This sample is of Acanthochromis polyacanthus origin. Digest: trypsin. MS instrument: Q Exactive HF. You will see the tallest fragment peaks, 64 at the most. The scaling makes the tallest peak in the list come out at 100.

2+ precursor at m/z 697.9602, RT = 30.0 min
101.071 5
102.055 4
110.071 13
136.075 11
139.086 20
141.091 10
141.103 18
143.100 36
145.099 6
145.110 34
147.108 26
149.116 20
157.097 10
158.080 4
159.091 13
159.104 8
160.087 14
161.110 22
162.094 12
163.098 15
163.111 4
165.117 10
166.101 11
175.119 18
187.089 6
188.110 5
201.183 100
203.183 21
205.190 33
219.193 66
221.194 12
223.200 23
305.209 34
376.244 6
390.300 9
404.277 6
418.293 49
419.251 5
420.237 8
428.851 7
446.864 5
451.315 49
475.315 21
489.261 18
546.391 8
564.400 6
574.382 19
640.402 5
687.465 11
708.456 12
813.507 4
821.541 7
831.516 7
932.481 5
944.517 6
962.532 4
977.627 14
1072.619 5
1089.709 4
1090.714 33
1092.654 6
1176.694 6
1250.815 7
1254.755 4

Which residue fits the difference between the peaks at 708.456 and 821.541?
The separation is 113.085, consistent with leucine or isoleucine (L/I) at residue mass 113.084.

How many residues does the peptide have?
It contains 8 residues.

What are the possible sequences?
[iTRAQ8plex]-LGVLGSLK[iTRAQ8plex] (very high)

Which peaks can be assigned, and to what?
305.209: whole tag, 390.300: a1, 418.293: b1, 451.315: y1, 475.315: b2, 546.391: a3, 564.400: y2, 574.382: b3, 687.465: b4, 708.456: y4, 813.507: b6-18, 821.541: y5, 831.516: b6, 977.627: y7

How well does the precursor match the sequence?
Error -4.3 ppm vs. calculated m/z 697.9632.

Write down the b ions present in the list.
b1, b2, b3, b4 and b6.

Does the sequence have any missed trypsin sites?
Missed sites: 0.

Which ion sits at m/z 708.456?
The signal at m/z 708.456 corresponds to y4, namely the last 4 residues (GSLK), charge 1+.